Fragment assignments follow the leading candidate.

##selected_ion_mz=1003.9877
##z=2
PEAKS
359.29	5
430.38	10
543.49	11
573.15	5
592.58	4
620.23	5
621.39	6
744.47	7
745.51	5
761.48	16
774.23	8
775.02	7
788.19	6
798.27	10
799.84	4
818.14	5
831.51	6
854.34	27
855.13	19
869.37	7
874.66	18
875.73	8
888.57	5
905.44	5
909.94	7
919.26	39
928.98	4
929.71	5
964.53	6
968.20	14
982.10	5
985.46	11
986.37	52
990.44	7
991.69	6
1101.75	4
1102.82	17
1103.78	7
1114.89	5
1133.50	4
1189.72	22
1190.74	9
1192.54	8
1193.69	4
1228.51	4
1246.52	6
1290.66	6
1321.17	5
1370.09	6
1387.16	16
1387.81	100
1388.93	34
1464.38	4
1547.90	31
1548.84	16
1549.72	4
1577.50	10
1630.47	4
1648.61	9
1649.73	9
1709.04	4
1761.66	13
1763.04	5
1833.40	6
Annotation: y3 359.29, y4 430.38, y5 543.49, y6 761.48, y7 874.66, y9 1102.82, y10 1189.72, y11 1290.66, y12 1387.81, y13 1547.90, y14++ 854.34, y15++ 919.26, b5 620.23, b8 905.44, b10 1133.50, b11 1246.52, b13 1577.50, b14 1648.61, b15 1761.66, y6-NH3 744.47, y8-H2O 985.46, b9-H2O 986.37, b11-H2O 1228.51, y7 iso1 875.73, y9 iso1 1103.78, y10 iso1 1190.74, y12 iso1 1388.93, y13 iso1 1548.84, b14 iso1 1649.73
Assignment: AVEC[Carbamidomethyl]C[Carbamidomethyl]PTSVELW[Dioxidation]LALAR, 90%
Modified residues: carbamidomethylation on C4, carbamidomethylation on C5 and dioxidation on W12
Calculated monoisotopic mass: 2005.9601 Da
Precursor error: +0.4 ppm
Share of listed intensity explained: 69%
Backbone bonds with an ion: 13 of 16
Organism: Homo sapiens
Neutral mass: 2005.961 Da
Stretches of unproven order: A1-V2, V9-E10, A16-R17

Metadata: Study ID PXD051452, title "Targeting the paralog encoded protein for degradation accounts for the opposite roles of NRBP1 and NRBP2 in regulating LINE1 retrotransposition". Sample: Homo sapiens. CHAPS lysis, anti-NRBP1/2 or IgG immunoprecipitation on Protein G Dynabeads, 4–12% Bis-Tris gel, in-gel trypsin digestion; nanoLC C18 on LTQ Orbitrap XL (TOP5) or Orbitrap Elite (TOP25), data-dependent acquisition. Sample details: strain: MCF-7; material: cells; extract: immunoprecipitate, in-gel trypsin digest. The peptides come from proteins digested with trypsin. Fragment tolerance: 0.5 m/z.